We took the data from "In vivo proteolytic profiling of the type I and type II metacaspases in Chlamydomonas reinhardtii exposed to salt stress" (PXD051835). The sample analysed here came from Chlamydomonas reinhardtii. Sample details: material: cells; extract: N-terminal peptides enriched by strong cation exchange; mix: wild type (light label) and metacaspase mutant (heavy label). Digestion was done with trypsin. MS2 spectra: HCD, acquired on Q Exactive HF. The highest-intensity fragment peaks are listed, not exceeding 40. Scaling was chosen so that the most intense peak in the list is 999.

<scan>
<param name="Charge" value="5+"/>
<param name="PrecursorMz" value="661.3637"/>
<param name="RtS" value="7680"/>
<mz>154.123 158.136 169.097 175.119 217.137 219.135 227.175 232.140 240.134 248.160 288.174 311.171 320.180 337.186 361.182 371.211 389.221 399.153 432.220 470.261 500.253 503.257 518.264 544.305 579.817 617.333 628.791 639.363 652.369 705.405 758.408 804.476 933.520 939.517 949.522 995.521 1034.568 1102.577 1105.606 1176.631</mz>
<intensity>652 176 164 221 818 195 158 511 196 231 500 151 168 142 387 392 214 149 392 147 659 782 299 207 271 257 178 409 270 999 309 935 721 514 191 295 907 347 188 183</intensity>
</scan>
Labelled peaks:
639.36,y7
175.12,y1
949.52,y11
320.18,y7²⁺
311.17,b4
Best match: AAAPVPAAPPAAPVSAAPAAAPAPISPAPAAAPPAAGAR
Estimated confidence: 55%
Close rivals: another sequence or form, probability 45%
Measured neutral mass: 3301.782 Da